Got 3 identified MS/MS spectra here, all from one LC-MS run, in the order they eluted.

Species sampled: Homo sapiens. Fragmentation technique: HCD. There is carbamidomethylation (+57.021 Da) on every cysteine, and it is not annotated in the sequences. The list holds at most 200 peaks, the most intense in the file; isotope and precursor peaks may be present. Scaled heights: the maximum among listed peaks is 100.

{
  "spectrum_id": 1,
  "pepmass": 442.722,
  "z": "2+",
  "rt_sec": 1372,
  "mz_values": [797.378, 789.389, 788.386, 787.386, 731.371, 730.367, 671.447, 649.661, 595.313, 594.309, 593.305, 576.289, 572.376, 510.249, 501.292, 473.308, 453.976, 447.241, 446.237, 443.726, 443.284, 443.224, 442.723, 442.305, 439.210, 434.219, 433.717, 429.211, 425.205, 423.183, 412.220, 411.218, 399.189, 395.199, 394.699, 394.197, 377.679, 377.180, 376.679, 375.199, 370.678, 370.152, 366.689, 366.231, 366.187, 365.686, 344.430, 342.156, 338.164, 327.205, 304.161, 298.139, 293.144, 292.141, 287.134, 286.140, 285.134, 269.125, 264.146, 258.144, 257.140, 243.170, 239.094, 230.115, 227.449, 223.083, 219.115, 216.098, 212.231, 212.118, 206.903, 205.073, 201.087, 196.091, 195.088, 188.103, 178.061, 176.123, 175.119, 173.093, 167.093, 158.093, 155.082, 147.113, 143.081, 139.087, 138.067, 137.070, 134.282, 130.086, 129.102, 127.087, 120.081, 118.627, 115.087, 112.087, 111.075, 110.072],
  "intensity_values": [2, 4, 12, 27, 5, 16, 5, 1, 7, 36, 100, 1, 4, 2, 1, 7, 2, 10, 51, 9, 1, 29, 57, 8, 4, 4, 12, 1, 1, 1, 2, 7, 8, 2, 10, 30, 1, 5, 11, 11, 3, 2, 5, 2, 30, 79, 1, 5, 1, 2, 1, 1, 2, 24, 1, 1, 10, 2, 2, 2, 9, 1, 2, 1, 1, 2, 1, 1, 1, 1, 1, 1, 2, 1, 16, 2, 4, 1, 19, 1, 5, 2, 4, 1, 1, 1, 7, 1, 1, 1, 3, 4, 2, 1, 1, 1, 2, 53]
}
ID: PGHFAAER, 0.99
Calculated monoisotopic mass: 883.4300 Da
Explained intensity: 87%
Measured neutral mass: 883.429 Da
Peak assignments: imm. H at 110.072, imm. H 13C at 111.075, imm. R-NH3 at 112.087, internal AA-CO at 115.087, imm. F at 120.081, a2 at 127.087, b2-H2O at 137.070, internal AA at 143.081, b2 at 155.082, y1-NH3 at 158.093, internal GH-CO at 167.093, internal AE-CO at 173.093, y1 at 175.119, y1 13C at 176.123, internal GH at 195.088, internal GH 13C at 196.091, internal AE at 201.087, internal FA at 219.115, internal HF-CO at 257.140, internal HF-CO 13C at 258.144, a3 at 264.146, internal HF at 285.134, internal HF 13C at 286.140, y2-NH3 at 287.134, b3 at 292.141, b3 13C at 293.144, y2 at 304.161, internal GHF at 342.156, y6(2+) at 365.686, y6(2+) 13C at 366.187, y6(2+) 13C2 at 366.689, y3 at 375.199, y7(2+) at 394.197, y7(2+) 13C at 394.699, y7(2+) 13C2 at 395.199, a4 at 411.218, a4 13C at 412.220, y4-NH3 at 429.211, parent-H2O(2+) at 433.717, parent-H2O(2+) 13C at 434.219, b4 at 439.210, parent(2+) at 442.723, parent(2+) 13C at 443.224, parent(2+) 13C2 at 443.726, y4 at 446.237, y4 13C at 447.241, b5 at 510.249, y5 at 593.305, y5 13C at 594.309, y5 13C2 at 595.313, y6 at 730.367, y6 13C at 731.371, y7 at 787.386, y7 13C at 788.386, y7 13C2 at 789.389

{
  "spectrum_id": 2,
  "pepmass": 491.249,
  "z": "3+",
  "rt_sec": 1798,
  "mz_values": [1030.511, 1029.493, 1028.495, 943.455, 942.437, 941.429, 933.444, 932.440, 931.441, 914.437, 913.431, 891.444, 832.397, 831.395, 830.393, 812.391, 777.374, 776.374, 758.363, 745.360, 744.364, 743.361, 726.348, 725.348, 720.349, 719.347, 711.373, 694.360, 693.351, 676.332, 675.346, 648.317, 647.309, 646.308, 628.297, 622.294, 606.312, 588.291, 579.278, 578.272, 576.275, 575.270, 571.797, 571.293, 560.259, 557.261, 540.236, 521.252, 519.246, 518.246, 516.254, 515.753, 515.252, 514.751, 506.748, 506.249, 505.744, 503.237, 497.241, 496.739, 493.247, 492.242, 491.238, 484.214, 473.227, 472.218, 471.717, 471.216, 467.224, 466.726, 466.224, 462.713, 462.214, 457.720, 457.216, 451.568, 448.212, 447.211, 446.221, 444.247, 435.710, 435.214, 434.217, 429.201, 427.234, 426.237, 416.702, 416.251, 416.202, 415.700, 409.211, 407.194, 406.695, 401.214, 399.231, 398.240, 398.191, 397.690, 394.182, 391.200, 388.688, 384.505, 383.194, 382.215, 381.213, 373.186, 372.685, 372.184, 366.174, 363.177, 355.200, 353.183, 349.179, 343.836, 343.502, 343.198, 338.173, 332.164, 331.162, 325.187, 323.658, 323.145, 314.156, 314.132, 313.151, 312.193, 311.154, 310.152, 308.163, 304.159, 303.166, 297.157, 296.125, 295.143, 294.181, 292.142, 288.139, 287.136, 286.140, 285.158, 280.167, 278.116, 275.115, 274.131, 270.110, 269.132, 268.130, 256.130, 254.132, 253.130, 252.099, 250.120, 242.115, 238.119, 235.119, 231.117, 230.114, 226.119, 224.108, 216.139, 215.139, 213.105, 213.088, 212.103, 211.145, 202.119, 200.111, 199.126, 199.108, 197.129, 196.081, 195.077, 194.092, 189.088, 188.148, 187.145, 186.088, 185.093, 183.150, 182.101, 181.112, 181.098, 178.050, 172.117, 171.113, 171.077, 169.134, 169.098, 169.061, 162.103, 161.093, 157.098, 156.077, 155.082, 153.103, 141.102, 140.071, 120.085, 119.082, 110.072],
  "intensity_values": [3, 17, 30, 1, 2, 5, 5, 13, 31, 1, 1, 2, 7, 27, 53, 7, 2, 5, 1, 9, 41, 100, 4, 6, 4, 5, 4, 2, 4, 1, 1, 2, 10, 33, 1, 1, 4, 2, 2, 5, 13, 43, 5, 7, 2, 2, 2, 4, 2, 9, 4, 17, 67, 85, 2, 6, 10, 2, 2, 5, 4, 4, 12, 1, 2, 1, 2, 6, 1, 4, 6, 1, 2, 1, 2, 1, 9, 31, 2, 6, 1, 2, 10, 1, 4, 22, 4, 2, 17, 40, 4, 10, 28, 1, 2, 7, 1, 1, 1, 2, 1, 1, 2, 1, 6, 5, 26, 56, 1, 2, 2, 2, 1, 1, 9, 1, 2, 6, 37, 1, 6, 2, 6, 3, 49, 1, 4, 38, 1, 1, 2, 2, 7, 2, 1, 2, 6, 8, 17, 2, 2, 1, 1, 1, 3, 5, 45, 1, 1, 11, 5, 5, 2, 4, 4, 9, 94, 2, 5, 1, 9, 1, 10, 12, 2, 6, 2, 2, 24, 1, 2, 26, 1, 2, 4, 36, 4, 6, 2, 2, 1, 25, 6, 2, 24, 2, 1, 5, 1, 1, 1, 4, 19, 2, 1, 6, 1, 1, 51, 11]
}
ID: TQTLPTSPAGAHGPH, 0.99
Calculated monoisotopic mass: 1470.7215 Da
Explained intensity: 82%
Measured neutral mass: 1470.725 Da
Peak assignments: imm. H at 110.072, internal PA-CO at 141.102, internal GP at 155.082, y1 at 156.077, internal SP-CO at 157.098, internal TS-CO at 161.093, internal PA at 169.098, internal TS-H2O at 171.077, internal PT-CO at 171.113, internal PT-CO 13C at 172.117, internal PT-H2O at 181.098, internal PT-H2O 13C at 182.101, internal LP-CO at 183.150, internal SP at 185.093, internal TL-CO at 187.145, internal TL-CO 13C at 188.148, internal TS at 189.088, internal TL-H2O at 197.129, internal PT at 199.108, internal PT 13C at 200.111, a2 at 202.119, internal LP at 211.145, b2-H2O at 212.103, b2-NH3 at 213.088, b2-H2O 13C at 213.105, internal TL at 215.139, y4(2+) at 224.108, internal PAG at 226.119, b2 at 230.114, b2 13C at 231.117, y2-H2O at 235.119, internal SPA-H2O at 238.119, y2 at 253.130, y2 13C at 254.132, internal SPA at 256.130, internal PTS-H2O at 268.130, internal PTS-H2O 13C at 269.132, internal PTS at 286.140, y3-H2O at 292.142, internal TLP-H2O at 294.181, internal PAGA at 297.157, a3 at 303.166, y3 at 310.152, y3 13C at 311.154, internal TLP at 312.193, b3-H2O at 313.151, b3-NH3 at 314.132, b3-H2O 13C at 314.156, internal GAHG at 323.145, y7(2+) at 323.658, internal QTL-H2O at 325.187, b3 at 331.162, b3 13C at 332.164, internal QTL at 343.198, internal AHGP at 363.177, y8(2+) at 372.184, y8(2+) 13C at 372.685, y8(2+) 13C2 at 373.186, internal PTSP at 383.194, y9-H2O(2+) at 406.695, y9-H2O(2+) 13C at 407.194, y9(2+) at 415.700, y9(2+) 13C at 416.202, a4 at 416.251, y9(2+) 13C2 at 416.702, b4-H2O at 426.237, y4-H2O at 429.201, internal PAGAH at 434.217, b4 at 444.247, y4 at 447.211, y4 13C at 448.212, y10-H2O(2+) at 457.216, y10-H2O(2+) 13C at 457.720, y10(2+) at 466.224, y10(2+) 13C at 466.726, y10(2+) 13C2 at 467.224, internal PAGAHG at 491.238, internal PAGAHG 13C at 492.242, y11-H2O(2+) at 505.744, y11-H2O(2+) 13C at 506.249, y11-H2O(2+) 13C2 at 506.748, y11(2+) at 514.751, y11(2+) 13C at 515.252, y11(2+) 13C2 at 515.753, y11(2+) 13C3 at 516.254, y5 at 518.246, y5 13C at 519.246, y12(2+) at 571.293, y12(2+) 13C at 571.797, y6 at 575.270, y6 13C at 576.275, y7 at 646.308, y7 13C at 647.309, y7 13C2 at 648.317, b7-H2O at 711.373, y8 at 743.361, y8 13C at 744.364, y9 at 830.393, y9 13C at 831.395, y9 13C2 at 832.397, y10-H2O at 913.431, y10-H2O 13C at 914.437, y10 at 931.441, y10 13C at 932.440, y10 13C2 at 933.444, y11 at 1028.495, y11 13C at 1029.493

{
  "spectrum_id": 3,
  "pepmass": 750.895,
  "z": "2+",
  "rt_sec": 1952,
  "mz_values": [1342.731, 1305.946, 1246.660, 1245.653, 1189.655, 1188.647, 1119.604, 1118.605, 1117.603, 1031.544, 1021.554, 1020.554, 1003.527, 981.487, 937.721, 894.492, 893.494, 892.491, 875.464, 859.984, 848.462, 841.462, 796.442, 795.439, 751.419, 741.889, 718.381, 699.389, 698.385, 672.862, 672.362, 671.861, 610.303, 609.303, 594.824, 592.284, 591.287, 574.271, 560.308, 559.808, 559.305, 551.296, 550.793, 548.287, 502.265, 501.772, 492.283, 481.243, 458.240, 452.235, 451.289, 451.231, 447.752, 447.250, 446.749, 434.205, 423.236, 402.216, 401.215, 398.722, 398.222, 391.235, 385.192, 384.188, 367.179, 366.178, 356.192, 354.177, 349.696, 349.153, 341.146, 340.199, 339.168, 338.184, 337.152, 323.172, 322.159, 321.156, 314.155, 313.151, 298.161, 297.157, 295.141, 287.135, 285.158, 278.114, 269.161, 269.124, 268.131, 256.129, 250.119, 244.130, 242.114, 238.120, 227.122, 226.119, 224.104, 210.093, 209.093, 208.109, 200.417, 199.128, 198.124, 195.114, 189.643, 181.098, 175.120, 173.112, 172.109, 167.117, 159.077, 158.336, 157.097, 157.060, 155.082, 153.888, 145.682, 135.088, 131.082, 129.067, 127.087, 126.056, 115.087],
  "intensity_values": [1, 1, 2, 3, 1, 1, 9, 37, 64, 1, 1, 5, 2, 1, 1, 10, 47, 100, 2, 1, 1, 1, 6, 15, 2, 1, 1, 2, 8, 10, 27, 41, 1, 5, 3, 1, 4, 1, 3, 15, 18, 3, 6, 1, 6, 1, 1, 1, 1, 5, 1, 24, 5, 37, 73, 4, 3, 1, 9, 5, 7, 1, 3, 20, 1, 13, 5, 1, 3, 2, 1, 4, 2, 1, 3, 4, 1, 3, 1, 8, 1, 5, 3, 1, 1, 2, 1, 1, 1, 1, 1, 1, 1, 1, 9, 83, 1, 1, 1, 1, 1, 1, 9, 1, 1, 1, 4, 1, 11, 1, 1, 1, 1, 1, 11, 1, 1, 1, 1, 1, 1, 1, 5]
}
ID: ASPGAPQPPPVTPER, 0.99
Calculated monoisotopic mass: 1499.7732 Da
Explained intensity: 92%
Measured neutral mass: 1499.775 Da
Peak assignments: internal PG-CO at 127.087, internal GA at 129.067, a2 at 131.082, internal PG at 155.082, b2 at 159.077, internal PP-CO at 167.117, y1 at 175.120, internal PP at 195.114, internal PQ-CO at 198.124, internal PQ-CO 13C at 199.128, internal SPG-H2O at 224.104, internal PQ at 226.119, internal PQ 13C at 227.122, b3-H2O at 238.120, internal SPG at 242.114, b3 at 256.129, a4 at 285.158, y2-NH3 at 287.135, b4-H2O at 295.141, internal APQ at 297.157, internal APQ 13C at 298.161, b4 at 313.151, b4 13C at 314.155, internal PQP at 323.172, internal GAPQ at 354.177, a5 at 356.192, b5-H2O at 366.178, b5-H2O 13C at 367.179, b5 at 384.188, b5 13C at 385.192, internal PPPV at 391.235, y7(2+) at 398.222, y7(2+) 13C at 398.722, y3 at 401.215, y3 13C at 402.216, y8(2+) at 446.749, y8(2+) 13C at 447.250, y8(2+) 13C2 at 447.752, internal PGAPQ at 451.231, internal PGAPQ 13C at 452.235, b6 at 481.243, internal PPPVT at 492.283, y9-H2O(2+) at 501.772, y4 at 502.265, internal PGAPQP at 548.287, y10-NH3(2+) at 550.793, y10-NH3(2+) 13C at 551.296, y10(2+) at 559.305, y10(2+) 13C at 559.808, y10(2+) 13C2 at 560.308, b7-H2O at 591.287, y11(2+) at 594.824, b7 at 609.303, b7 13C at 610.303, y13(2+) at 671.861, y13(2+) 13C at 672.362, y13(2+) 13C2 at 672.862, y6 at 698.385, y6 13C at 699.389, parent-H2O(2+) at 741.889, y7 at 795.439, y7 13C at 796.442, y8-NH3 at 875.464, y8 at 892.491, y8 13C at 893.494, y8 13C2 at 894.492, y9-NH3 at 1003.527, y9 at 1020.554, y9 13C at 1021.554, y10 at 1117.603, y10 13C at 1118.605, y10 13C2 at 1119.604, y11 at 1188.647, y11 13C at 1189.655, y12 at 1245.653, y12 13C at 1246.660